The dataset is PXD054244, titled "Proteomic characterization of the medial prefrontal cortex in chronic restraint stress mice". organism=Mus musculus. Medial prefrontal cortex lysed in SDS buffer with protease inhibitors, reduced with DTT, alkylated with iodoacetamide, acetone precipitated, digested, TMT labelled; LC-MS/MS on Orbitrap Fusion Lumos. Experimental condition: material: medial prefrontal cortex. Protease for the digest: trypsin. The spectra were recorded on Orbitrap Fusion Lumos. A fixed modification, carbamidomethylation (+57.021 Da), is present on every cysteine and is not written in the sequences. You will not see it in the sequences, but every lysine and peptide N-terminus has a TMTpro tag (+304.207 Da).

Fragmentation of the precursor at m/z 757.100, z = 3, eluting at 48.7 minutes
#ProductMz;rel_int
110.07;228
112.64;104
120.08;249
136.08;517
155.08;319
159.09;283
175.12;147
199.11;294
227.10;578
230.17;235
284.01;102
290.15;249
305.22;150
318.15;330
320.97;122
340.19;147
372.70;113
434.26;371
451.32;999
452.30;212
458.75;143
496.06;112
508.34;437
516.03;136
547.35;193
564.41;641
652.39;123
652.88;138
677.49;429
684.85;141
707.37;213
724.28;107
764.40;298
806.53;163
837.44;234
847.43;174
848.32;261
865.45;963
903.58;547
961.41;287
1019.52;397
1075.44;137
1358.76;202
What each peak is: 136.08 (imm. Y); 155.08 (int. PG); 199.11 (int. TP); 227.10 (int. PE); 305.22 (whole tag); 318.15 (int. PGY); 340.19 (int. PEI); 434.26 (b1+); 451.32 (y1+); 452.30 (y5++); 547.35 (b2+); 564.41 (y2+); 677.49 (y3+); 707.37 (b3+); 764.40 (b4+); 806.53 (y4+); 837.44 (a5+); 847.43 (b5-H2O+); 865.45 (b5+); 903.58 (y5+); 1019.52 (b7+)
ID: ELCGTPGYLAPEILK (secure)
PTMs: only the fixed ones | Share of listed intensity explained: 67% | Cleavages seen: 11 of 14 | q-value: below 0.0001 | Source protein: Phosphorylase b kinase gamma catalytic chain, liver/testis isoform (Phkg2, Q9DB30) | Location: 186-200 | Taxon: Mus musculus | Precursor neutral mass: 2268.278 Da